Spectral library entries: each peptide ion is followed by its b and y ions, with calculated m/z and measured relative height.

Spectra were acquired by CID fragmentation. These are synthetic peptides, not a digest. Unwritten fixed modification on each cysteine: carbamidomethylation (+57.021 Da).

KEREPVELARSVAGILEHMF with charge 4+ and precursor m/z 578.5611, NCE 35
peak(166.09, 14) <y1>;
peak(181.77, 1) <b4(3+)>;
peak(207.63, 2) <b3(2+)>;
peak(214.12, 1) <b5(3+)>;
peak(247.14, 1) <b6(3+)>;
peak(258.14, 12) <b2>;
peak(272.15, 40) <b4(2+)>;
peak(282.12, 2) <y4(2+)>;
peak(290.16, 1) <b7(3+)>;
peak(297.13, 212) <y2>;
peak(320.67, 12) <b5(2+)>;
peak(338.66, 104) <y5(2+)>;
peak(351.53, 2) <b9(3+)>;
peak(370.21, 113) <b6(2+)>;
peak(395.20, 19) <y6(2+)>;
peak(403.56, 24) <b10(3+)>;
peak(414.25, 15) <b3>;
peak(420.56, 4) <y11(3+)>;
peak(423.71, 9) <y7(2+)>;
peak(432.57, 21) <b11(3+)>;
peak(434.19, 119) <y3>;
peak(444.24, 2) <y12(3+)>;
peak(459.23, 8) <y8(2+)>;
peak(465.60, 57) <b12(3+)>;
peak(489.28, 170) <b13(3+)>;
peak(491.27, 62) <b8(2+)>;
peak(508.28, 150) <b14(3+)>;
peak(508.77, 150) <y9(2+)>;
peak(524.94, 9) <y14(3+)>;
peak(543.29, 74) <b4>;
peak(545.98, 281) <b15(3+)>;
peak(552.28, 6) <y10(2+)>;
peak(563.23, 184) <y4>;
peak(583.67, 211) <b16(3+)>;
peak(590.32, 48) <y16(3+)>;
peak(604.84, 8) <b10(2+)>;
peak(626.69, 658) <b17(3+)>;
peak(630.33, 100) <y11(2+)>;
peak(633.33, 10) <y17(3+)>;
peak(640.34, 81) <b5>;
peak(665.85, 69) <y12(2+)>;
peak(672.37, 718) <b18(3+)>;
peak(676.31, 409) <y5>;
peak(697.89, 98) <b12(2+)>;
peak(716.05, 138) <b19(3+)>;
peak(722.39, 441) <y13(2+)>;
peak(733.41, 130) <b13(2+)>;
peak(739.41, 42) <b6>;
peak(761.92, 791) <b14(2+)>;
peak(786.91, 468) <y14(2+)>;
peak(789.40, 36) <y6>;
peak(818.46, 866) <b15(2+)>;
peak(836.45, 26) <y15(2+)>;
peak(846.42, 64) <y7>;
peak(868.45, 17) <b7>;
peak(875.00, 387) <b16(2+)>;
peak(884.97, 111) <y16(2+)>;
peak(917.45, 40) <y8>;
peak(939.53, 1000) <b17(2+)>;
peak(949.50, 3) <y17(2+)>;
peak(981.54, 2) <b8>;
peak(1008.06, 6) <b18(2+)>;
peak(1016.52, 3) <y9>;
peak(1027.55, 1) <y18(2+)>;
peak(1052.57, 1) <b9>;
peak(1092.07, 1) <y19(2+)>;
peak(1103.56, 6) <y10>;
peak(1208.67, 1) <b10>;
peak(1259.66, 1) <y11>;
peak(1330.69, 1) <y12>;
peak(1443.78, 1) <y13>;
peak(1465.81, 1) <b13>

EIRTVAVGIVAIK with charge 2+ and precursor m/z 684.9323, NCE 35
peak(243.13, 27) <b2>;
peak(260.20, 150) <y2>;
peak(331.23, 142) <y3>;
peak(350.24, 31) <y7(2+)>;
peak(385.23, 23) <b7(2+)>;
peak(385.76, 23) <y8(2+)>;
peak(399.24, 72) <b3>;
peak(430.30, 213) <y4>;
peak(435.29, 40) <y9(2+)>;
peak(470.28, 342) <b9(2+)>;
peak(500.28, 89) <b4>;
peak(519.82, 393) <b10(2+)>;
peak(543.39, 69) <y5>;
peak(555.34, 294) <b11(2+)>;
peak(599.35, 427) <b5>;
peak(600.41, 340) <y6>;
peak(611.88, 195) <b12(2+)>;
peak(620.41, 1000) <y12(2+)>;
peak(670.39, 291) <b6>;
peak(699.48, 83) <y7>;
peak(769.46, 147) <b7>;
peak(770.51, 130) <y8>;
peak(826.48, 265) <b8>;
peak(869.58, 49) <y9>;
peak(939.56, 429) <b9>;
peak(970.63, 88) <y10>;
peak(1038.63, 235) <b10>;
peak(1109.67, 510) <b11>;
peak(1126.73, 32) <y11>;
peak(1222.75, 293) <b12>;
peak(1239.81, 32) <y12>

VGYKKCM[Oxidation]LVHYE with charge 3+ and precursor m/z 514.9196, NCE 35
peak(148.06, 10) <y1>;
peak(157.10, 7) <b2>;
peak(274.13, 1) <y4(2+)>;
peak(288.68, 3) <b5(2+)>;
peak(311.12, 194) <y2>;
peak(320.16, 6) <b3>;
peak(368.69, 16) <b6(2+)>;
peak(404.19, 4) <y6(2+)>;
peak(442.21, 12) <b7(2+)>;
peak(448.18, 45) <y3>;
peak(448.26, 45) <b4>;
peak(547.25, 18) <y4>;
peak(548.25, 34) <y8(2+)>;
peak(548.29, 34) <b9(2+)>;
peak(576.35, 13) <b5>;
peak(612.30, 58) <y9(2+)>;
peak(616.82, 1000) <b10(2+)>;
peak(660.34, 22) <y5>;
peak(693.83, 161) <y10(2+)>;
peak(698.35, 129) <b11(2+)>;
peak(722.34, 309) <y11(2+)>;
peak(736.38, 4) <b6>;
peak(807.37, 9) <y6>;
peak(883.42, 3) <b7>;
peak(967.40, 8) <y7>;
peak(996.50, 8) <b8>;
peak(1095.50, 9) <y8>;
peak(1095.57, 9) <b9>;
peak(1232.63, 1) <b10>